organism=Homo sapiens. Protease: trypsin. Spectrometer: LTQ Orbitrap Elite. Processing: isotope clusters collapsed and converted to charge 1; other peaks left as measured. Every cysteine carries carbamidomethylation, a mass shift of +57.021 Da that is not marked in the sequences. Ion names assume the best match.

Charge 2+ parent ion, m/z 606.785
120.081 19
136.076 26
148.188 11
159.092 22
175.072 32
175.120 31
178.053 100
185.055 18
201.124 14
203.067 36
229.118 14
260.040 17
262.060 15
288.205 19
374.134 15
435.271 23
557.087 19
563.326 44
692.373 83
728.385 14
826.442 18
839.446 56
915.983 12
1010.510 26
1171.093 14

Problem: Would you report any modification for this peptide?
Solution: None to report.

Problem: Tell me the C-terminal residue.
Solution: R, arginine.

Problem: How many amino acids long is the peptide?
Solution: Its length is 10 residues.

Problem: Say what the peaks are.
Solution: {"175.120": "y1", "288.205": "y2", "435.271": "y3", "692.373": "y5", "839.446": "y6", "1010.510": "y8", "203.067": "b2", "374.134": "b4", "185.055": "b2-H2O", "175.072": "a2", "120.081": "imm F"}

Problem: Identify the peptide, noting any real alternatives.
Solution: DSGNFEQFLR
Match confidence: confident, 99%

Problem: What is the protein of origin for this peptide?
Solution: Ribosomal protein eL22-like (RPL22L1, Q6P5R6), residues 30 to 39.

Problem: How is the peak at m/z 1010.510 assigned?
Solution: m/z 1010.510, ion y8, the last 8 residues (GNFEQFLR), charge 1+.

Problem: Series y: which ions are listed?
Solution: y1, y2, y3, y5, y6 and y8.